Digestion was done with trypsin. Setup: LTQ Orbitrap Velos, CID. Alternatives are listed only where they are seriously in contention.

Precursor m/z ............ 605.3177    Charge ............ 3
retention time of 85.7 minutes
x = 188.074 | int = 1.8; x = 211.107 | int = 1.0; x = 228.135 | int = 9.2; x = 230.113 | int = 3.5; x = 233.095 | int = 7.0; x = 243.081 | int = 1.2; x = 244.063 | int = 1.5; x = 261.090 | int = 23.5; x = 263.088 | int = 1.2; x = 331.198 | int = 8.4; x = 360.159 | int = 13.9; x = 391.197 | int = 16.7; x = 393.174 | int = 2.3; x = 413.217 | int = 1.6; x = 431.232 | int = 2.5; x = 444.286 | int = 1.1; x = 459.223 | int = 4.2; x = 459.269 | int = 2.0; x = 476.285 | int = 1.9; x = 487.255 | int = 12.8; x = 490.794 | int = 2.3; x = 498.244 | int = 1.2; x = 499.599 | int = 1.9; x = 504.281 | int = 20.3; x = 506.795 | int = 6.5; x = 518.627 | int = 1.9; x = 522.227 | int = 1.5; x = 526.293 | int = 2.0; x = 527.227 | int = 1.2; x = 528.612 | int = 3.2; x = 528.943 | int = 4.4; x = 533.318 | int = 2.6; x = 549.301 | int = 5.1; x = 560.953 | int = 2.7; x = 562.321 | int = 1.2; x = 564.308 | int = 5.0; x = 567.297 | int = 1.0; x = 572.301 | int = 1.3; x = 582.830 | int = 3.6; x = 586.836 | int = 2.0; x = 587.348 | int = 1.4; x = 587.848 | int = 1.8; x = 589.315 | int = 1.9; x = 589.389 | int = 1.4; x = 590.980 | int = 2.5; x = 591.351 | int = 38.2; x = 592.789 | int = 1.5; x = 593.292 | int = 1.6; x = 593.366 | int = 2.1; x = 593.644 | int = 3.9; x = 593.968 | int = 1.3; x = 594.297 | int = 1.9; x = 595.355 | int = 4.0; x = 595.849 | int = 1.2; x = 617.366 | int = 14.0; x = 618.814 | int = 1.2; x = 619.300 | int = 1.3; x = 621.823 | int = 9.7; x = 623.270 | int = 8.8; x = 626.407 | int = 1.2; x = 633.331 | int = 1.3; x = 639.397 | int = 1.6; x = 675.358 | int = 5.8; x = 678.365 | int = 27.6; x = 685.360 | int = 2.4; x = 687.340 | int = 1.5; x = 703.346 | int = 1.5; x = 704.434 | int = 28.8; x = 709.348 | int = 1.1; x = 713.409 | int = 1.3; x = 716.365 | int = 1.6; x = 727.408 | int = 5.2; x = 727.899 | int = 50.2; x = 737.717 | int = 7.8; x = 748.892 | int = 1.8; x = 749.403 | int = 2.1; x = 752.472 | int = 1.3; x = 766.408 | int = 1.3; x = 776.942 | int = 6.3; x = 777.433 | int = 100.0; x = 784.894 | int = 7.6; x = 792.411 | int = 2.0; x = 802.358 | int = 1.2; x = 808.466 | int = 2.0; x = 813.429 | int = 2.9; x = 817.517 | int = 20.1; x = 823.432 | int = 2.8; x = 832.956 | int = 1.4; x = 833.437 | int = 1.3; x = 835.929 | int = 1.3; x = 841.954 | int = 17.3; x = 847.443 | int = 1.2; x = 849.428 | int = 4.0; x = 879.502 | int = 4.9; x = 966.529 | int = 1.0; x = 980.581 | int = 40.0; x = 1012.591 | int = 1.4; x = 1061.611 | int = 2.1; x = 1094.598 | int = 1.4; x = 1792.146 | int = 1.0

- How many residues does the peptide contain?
  15 residues.

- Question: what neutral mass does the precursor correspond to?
  Mass (neutral) 1812.931 Da, computed as (m/z − 1.00728) × 3.

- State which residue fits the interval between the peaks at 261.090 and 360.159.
  The gap equals 99.069 and corresponds to valine (V), which has a residue mass of 99.068.

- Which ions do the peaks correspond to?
  - 777.433: y13^2
- 727.899: y12^2
- 678.365: y11^2
- 261.090: b2
- 841.954: y14^2
- 360.159: b3
- 621.823: y10^2
- 233.095: a2
- 506.795: y8^2
- 564.308: y9^2
- 459.223: b4
- 431.232: a4
- 526.293: y4
- 518.627: y13^3
- 413.217: y3
- 687.340: b6
- 832.956: y14-18^2
- 1012.591: y8
- 752.472: y6
- 833.437: y14-17^2
- 243.081: b2-18
- 802.358: b7

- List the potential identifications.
  MEVVLDN(+0.98)PYILIHEK [99%]